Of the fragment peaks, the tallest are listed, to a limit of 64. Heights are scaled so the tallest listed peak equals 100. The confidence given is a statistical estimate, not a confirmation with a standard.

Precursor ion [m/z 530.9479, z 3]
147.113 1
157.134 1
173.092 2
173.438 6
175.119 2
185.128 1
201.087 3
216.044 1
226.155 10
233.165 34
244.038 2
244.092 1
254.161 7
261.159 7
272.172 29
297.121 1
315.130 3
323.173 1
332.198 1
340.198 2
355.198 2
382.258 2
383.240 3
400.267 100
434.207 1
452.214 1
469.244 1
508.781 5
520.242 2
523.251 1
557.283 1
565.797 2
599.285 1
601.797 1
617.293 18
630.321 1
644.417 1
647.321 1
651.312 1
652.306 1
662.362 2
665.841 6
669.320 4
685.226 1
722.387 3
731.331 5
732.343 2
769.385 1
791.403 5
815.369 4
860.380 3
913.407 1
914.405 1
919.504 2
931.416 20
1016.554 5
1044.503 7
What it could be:
* FLAENPKEFDPRK [99%]
Modified residues: none | Chemical formula: C73H111N19O21 | Intensity explained: 70% | Bond coverage: 10 of 12 | Source protein: Fructose-1,6-bisphosphate aldolase (fba, Q188J1) | Residues: 268-280 | Protein's organism: Clostridioides difficile
Matched peaks:
ion	m/z
y1	147.11
internal LA-CO	157.13
internal AE-CO	173.09
internal LA	185.13
internal AE	201.09
internal PK	226.16
a2	233.17
internal EN	244.09
internal PR	254.16
b2	261.16
internal AEN-H2O	297.12
internal AEN	315.13
y5-NH3 2+	323.17
b3	332.20
internal NPK	340.20
internal PKE	355.20
y3-H2O	382.26
y3-NH3	383.24
y3	400.27
internal ENPK	469.24
y8 2+	508.78
internal KEFD	520.24
y9-NH3 2+	557.28
y9 2+	565.80
internal PKEFD	617.29
y10 2+	630.32
y5	662.36
y11 2+	665.84
y12 2+	722.39
y6	791.40
y7	919.50
y8	1016.55

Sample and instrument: Organism(s): Clostridioides difficile 630. Experimental condition: strain: 630; material: cell lysate; extract: RNA-bait pull-down eluate (streptavidin beads). Proteolysis was carried out with trypsin. Instrument: Orbitrap Fusion, HCD.